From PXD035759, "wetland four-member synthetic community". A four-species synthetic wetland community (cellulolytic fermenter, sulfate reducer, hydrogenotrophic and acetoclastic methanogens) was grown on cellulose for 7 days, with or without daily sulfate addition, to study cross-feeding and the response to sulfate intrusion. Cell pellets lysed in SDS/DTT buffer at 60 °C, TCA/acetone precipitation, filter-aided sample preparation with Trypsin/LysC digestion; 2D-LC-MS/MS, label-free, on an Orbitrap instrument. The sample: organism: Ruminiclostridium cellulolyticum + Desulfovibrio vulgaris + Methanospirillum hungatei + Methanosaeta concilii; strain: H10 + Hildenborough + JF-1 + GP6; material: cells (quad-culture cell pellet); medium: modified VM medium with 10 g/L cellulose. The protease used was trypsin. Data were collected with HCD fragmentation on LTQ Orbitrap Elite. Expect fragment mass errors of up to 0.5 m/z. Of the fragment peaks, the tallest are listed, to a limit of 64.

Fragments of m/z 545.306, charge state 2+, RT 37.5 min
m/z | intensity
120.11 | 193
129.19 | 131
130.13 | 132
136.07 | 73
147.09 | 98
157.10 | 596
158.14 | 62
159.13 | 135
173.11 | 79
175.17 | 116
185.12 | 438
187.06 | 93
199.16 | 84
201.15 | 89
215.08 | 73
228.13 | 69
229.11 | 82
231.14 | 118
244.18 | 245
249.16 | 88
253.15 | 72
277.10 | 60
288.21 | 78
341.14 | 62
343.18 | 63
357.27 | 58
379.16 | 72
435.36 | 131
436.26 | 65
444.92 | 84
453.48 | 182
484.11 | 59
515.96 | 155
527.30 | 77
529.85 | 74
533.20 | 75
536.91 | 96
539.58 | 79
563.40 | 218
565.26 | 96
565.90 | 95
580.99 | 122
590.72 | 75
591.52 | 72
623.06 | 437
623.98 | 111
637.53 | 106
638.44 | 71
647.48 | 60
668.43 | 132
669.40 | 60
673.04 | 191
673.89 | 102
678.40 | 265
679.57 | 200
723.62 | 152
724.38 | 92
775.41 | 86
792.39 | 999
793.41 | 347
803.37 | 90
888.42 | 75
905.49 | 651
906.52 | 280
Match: ALINDQFLR (99%)
Modifications: none
Bonds covered: 7 of 8
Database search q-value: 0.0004
Taxon: Ruminiclostridium cellulolyticum
Residues whose order the peaks leave open: A1-L2
Ions assigned: 120.11 = F immonium, 157.10 = a2, 175.17 = y1, 185.12 = b2, 288.21 = y2, 435.36 = y3, 453.48 = y7++, 527.30 = b5, 563.40 = y4, 678.40 = y5, 775.41 = y6-NH3, 792.39 = y6, 793.41 = y6 isotope, 888.42 = y7-NH3, 905.49 = y7, 906.52 = y7 isotope